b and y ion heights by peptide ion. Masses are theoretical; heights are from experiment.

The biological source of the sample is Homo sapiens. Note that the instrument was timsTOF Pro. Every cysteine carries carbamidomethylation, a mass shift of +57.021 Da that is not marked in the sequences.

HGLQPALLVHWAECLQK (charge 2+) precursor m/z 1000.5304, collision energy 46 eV
275.171,16.9 [y2] 308.172,94.6 [b3]
388.255,35.1 [y3] 436.230,66.2 [b4]
533.283,37.8 [b5] 548.286,29.7 [y4]
604.320,28.4 [b6] 677.329,7.4 [y5]
717.404,42.6 [b7] 748.366,18.9 [y6]
830.488,100.0 [b8] 929.557,25.7 [b9]
934.445,16.9 [y7] 1066.616,7.4 [b10]
1071.504,23.0 [y8] 1170.572,35.1 [y9]
1252.695,38.5 [b11] 1283.656,31.8 [y10]
1396.741,30.4 [y11] 1452.775,45.9 [b13]
1564.830,22.3 [y13]

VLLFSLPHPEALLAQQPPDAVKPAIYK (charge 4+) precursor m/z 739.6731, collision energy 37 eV
213.160,23.2 [b2] 310.176,15.2 [y2]
326.244,8.7 [b3] 423.260,20.3 [y3]
473.312,15.5 [b4] 502.792,18.1 [y9^2]
551.319,16.7 [y10^2] 560.344,10.6 [b5]
591.350,50.5 [y5] 599.845,100.0 [y11^2]
663.874,18.1 [y12^2] 719.445,9.4 [y6]
751.443,8.7 [b14^2] 889.551,16.4 [y8]
907.540,11.6 [b8] 1004.578,28.3 [y9]
1004.593,28.0 [b9] 1025.073,5.1 [y19^2]
1101.630,11.8 [y10] 1142.128,9.9 [y21^2]
1198.670,16.4 [y22^2] 1198.683,20.8 [y11]
1326.742,5.3 [y12]

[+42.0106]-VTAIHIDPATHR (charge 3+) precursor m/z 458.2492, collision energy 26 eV
243.134,30.3 [b2] 282.661,30.0 [b5^2]
291.161,25.0 [y5^2] 312.178,17.9 [y2]
314.171,9.7 [b3] 405.217,19.4 [y7^2]
413.226,8.5 [y3] 473.746,47.7 [y8^2]
484.263,35.9 [y4] 530.288,16.8 [y9^2]
531.285,14.1 [b10^2] 564.314,12.1 [b5]
565.807,16.8 [y10^2] 581.315,100.0 [y5]
599.814,15.6 [b11^2] 616.331,19.4 [y11^2]
696.342,29.7 [y6] 792.425,12.6 [b7]
809.426,16.2 [y7] 946.485,30.9 [y8]
1059.569,7.1 [y9]

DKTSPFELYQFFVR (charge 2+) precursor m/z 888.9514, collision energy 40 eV
244.129,41.7 [b2] 274.187,35.5 [y2]
345.177,92.2 [b3] 421.256,12.2 [y3]
432.209,100.0 [b4] 529.262,15.0 [b5]
568.324,29.4 [y4] 676.330,25.0 [b6]
696.383,43.3 [y5] 805.373,36.7 [b7]
859.446,45.6 [y6] 918.457,29.4 [b8]
972.530,58.3 [y7] 1081.520,13.9 [b9]
1101.573,15.6 [y8] 1209.579,18.3 [b10]
1248.641,26.7 [y9] 1345.694,27.8 [y10]
1432.726,44.4 [y11] 1533.774,23.9 [y12]
1602.784,7.2 [b13]

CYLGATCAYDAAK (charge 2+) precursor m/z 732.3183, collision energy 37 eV
289.187,8.4 [y3] 324.101,100.0 [b2]
404.214,23.3 [y4] 437.185,74.7 [b3]
494.207,20.6 [b4] 565.244,20.9 [b5]
567.277,7.8 [y5] 638.314,23.8 [y6]
666.292,11.6 [b6] 798.345,31.4 [y7]
899.393,29.4 [y8] 970.430,34.3 [y9]
1027.451,40.7 [y10] 1060.423,11.0 [b9]
1140.535,28.5 [y11] 1175.450,15.1 [b10]
1303.599,15.4 [y12]

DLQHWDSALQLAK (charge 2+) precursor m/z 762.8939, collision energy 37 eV
229.118,35.2 [b2] 331.234,6.7 [y3]
459.293,41.2 [y4] 494.236,100.0 [b4]
572.377,24.2 [y5] 643.414,33.3 [y6]
680.315,48.5 [b5] 730.446,34.5 [y7]
795.342,13.9 [b6] 845.473,33.3 [y8]
882.374,38.2 [b7] 953.411,40.0 [b8]
1031.552,33.9 [y9] 1066.495,40.0 [b9]
1168.611,27.9 [y10] 1194.554,6.7 [b10]
1307.638,32.1 [b11]

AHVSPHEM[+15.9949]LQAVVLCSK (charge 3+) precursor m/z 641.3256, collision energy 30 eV
209.103,38.7 [b2] 234.145,52.8 [y2]
308.172,46.5 [b3] 394.175,33.8 [y3]
453.200,75.3 [b8^2] 507.260,38.7 [y4]
509.742,38.0 [b9^2] 573.772,59.1 [b10^2]
606.328,27.5 [y5] 609.290,76.8 [b11^2]
629.315,26.8 [b6] 658.824,100.0 [b12^2]
705.396,40.8 [y6] 708.359,49.3 [b13^2]
715.860,38.7 [y12^2] 758.358,28.9 [b7]
764.387,21.8 [y13^2] 764.901,48.6 [b14^2]
776.433,40.8 [y7] 807.903,40.8 [y14^2]
857.437,41.6 [y15^2] 904.492,57.0 [y8]
905.393,52.8 [b8] 1164.612,28.2 [y10]